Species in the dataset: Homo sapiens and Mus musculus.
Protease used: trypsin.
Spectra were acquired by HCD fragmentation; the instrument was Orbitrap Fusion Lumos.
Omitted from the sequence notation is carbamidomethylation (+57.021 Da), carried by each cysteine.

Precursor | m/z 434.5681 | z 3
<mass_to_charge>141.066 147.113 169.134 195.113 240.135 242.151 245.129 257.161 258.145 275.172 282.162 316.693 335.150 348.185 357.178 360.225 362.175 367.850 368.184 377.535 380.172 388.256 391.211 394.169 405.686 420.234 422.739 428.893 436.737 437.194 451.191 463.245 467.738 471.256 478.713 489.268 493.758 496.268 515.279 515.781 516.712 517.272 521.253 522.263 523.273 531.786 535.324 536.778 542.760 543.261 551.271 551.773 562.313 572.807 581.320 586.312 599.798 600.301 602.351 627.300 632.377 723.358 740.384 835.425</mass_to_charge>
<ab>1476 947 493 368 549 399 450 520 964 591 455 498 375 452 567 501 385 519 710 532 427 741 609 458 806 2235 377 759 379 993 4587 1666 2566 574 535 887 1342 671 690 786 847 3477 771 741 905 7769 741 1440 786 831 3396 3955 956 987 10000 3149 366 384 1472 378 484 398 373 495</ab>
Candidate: [+43.0058]-PVARSWVCRK
Reliability: likely
Identified fragments: 147.113 [y1], 463.245 [y3], 562.313 [y4], 835.425 [y6], 496.268 [y7 2+], 531.786 [y8 2+], 581.320 [y9 2+], 141.066 [b1], 240.135 [b2], 740.384 [b6], 420.234 [b7 2+], 523.273 [y8-NH3 2+], 572.807 [y9-NH3 2+], 723.358 [b6-NH3], 428.893 [precursor-NH3 3+]